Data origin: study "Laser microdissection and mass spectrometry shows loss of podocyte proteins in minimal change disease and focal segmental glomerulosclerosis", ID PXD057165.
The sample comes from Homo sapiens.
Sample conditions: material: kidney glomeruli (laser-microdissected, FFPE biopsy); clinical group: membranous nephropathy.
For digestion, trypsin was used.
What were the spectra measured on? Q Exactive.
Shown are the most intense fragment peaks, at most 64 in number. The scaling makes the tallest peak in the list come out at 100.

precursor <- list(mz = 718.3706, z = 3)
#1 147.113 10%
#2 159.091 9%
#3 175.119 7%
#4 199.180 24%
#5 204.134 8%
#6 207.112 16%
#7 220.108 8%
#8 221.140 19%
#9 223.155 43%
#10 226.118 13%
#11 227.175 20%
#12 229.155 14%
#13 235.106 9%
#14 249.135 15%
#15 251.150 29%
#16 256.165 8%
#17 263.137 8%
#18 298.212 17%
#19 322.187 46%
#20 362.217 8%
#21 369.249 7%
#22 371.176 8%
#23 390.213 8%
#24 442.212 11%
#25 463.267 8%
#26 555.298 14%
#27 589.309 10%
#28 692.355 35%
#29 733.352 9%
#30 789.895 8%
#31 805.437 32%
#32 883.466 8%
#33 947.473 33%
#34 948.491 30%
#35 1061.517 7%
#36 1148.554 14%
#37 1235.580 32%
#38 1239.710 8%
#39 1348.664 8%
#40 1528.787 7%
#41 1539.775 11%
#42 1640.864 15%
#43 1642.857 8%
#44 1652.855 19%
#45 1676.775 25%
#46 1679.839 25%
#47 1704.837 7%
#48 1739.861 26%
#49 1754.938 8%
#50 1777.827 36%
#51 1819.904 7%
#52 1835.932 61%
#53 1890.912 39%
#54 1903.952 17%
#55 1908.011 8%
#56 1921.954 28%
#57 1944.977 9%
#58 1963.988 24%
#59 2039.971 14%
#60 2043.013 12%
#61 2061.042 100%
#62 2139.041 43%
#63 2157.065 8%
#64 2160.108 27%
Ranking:
- HIPLC[Carbamidomethyl]ALLSSNPNFHFTGK: 0.99
Modifications: carbamidomethylation on C5
Elemental formula: C98H149N27O26S
Precursor mass error: +0.6 ppm
Bonds covered: 10 of 18
Organism: Homo sapiens
Order not fixed by the main ion series: H1-I2, P3-A6, P12-F14, H15-T17
Explained peaks: [(223.155, "a2"), (692.355, "b6"), (947.473, "y8"), (1235.580, "y11"), (805.437, "b7"), (251.150, "b2"), (298.212, "internal-ALL"), (555.298, "internal-PLC[Carbamidomethyl]AL"), (1148.554, "y10"), (442.212, "internal-PLC[Carbamidomethyl]A"), (147.113, "y1"), (589.309, "y5"), (204.134, "y2"), (1348.664, "y12"), (371.176, "internal-PLC[Carbamidomethyl]"), (1061.517, "y9")]